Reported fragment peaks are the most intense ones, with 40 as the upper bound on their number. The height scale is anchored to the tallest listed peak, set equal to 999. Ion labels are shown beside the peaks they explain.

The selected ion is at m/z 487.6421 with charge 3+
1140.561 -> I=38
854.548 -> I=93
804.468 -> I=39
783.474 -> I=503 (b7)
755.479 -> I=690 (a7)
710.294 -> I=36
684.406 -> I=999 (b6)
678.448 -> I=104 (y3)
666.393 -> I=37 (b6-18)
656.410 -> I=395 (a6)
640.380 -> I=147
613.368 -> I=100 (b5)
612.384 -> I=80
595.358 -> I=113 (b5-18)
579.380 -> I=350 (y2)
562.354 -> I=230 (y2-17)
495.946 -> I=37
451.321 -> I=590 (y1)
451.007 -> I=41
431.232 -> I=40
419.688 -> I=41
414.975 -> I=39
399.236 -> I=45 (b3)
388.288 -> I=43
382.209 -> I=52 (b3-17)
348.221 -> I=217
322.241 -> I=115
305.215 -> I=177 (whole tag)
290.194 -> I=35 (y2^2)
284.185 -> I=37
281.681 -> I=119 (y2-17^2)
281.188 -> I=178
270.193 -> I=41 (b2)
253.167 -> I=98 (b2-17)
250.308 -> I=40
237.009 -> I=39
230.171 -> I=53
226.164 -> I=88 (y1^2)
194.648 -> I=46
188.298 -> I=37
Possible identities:
1. IRELTAVVQK(tmtpro) (99%)
Modified residues: a TMTpro tag on K10; Calculated monoisotopic mass: 1459.9047 Da; Error: -0.2 ppm; Explained intensity: 77%; Cleavages seen: 7 of 9; Protein's organism: Mus musculus; Residues the ladder does not order: I1-R2, L4-T5

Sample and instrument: Source organism: Mus musculus. Experimental condition: strain: Ts65Dn x B6C3F1 offspring; material: cerebral cortex synaptic fraction; extract: Triton-insoluble synaptic fraction. Peptides were produced with trypsin as the protease. The experiment used Orbitrap Fusion as its mass spectrometer.